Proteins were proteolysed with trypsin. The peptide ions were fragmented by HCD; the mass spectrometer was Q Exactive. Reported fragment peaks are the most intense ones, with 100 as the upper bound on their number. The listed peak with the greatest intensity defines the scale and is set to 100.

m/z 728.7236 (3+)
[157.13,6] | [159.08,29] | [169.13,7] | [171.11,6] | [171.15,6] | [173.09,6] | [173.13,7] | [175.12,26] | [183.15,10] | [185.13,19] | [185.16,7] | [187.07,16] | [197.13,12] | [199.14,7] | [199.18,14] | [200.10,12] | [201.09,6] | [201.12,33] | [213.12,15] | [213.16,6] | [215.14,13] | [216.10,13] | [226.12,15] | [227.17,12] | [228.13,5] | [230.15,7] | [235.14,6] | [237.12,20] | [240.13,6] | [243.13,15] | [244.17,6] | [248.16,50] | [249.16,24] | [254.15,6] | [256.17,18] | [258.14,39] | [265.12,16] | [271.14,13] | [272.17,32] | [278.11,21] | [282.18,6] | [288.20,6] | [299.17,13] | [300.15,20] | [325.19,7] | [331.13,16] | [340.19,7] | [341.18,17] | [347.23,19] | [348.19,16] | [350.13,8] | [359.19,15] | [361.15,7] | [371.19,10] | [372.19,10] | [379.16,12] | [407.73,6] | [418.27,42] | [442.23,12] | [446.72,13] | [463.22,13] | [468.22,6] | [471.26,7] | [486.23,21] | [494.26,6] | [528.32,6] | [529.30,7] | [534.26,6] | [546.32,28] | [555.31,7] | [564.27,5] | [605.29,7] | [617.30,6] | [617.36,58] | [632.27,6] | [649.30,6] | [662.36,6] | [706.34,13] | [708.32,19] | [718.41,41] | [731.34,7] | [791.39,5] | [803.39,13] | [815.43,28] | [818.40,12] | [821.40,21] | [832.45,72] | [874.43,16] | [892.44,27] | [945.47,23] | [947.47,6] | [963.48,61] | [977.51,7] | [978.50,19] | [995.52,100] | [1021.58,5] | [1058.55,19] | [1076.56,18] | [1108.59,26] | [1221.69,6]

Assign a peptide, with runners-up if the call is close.
TGVTYGELAALIYNTAQAVTK
Assignment confidence: high
Other possibilities: none close

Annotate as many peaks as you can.
248.16: y2, 347.23: y3, 418.27: y4, 546.32: y5, 617.36: y6, 718.41: y7, 832.45: y8, 995.52: y9, 1108.59: y10, 159.08: b2, 258.14: b3, 359.19: b4, 708.32: b7, 821.40: b8, 892.44: b9, 963.48: b10, 1076.56: b11, 201.12: y4-NH3²⁺, 528.32: y5-H2O, 529.30: y5-NH3, 815.43: y8-NH3, 407.73: y8-H2O²⁺, 977.51: y9-H2O, 978.50: y9-NH3, 240.13: b3-H2O, 341.18: b4-H2O, 803.39: b8-H2O, 874.43: b9-H2O, 945.47: b10-H2O, 1058.55: b11-H2O, 230.15: a3, 157.13: int. LA-CO, 171.11: int. AV, 173.09: int. TA, 185.13: int. LA, 187.07: int. GE, 199.18: int. LI-CO, 200.10: int. AQ, 215.14: int. EL-CO, 216.10: int. NT, 227.17: int. LI, 237.12: int. TY-CO, 243.13: int. EL, 256.17: int. LAA, 265.12: int. TY, 271.14: int. AQA, 278.11: int. YN, 299.17: int. QAV, 300.15: int. GEL, 350.13: int. YGE, 361.15: int. YNT-H2O, 371.19: int. GELA, 372.19: int. TAQA, 379.16: int. YNT, 463.22: int. YGEL

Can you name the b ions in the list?
b2, b3, b4, b7, b8, b9, b10 and b11.

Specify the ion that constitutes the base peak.
The peak at m/z 995.52 is the ion y9, which here means the last 9 residues (YNTAQAVTK), charge 1+.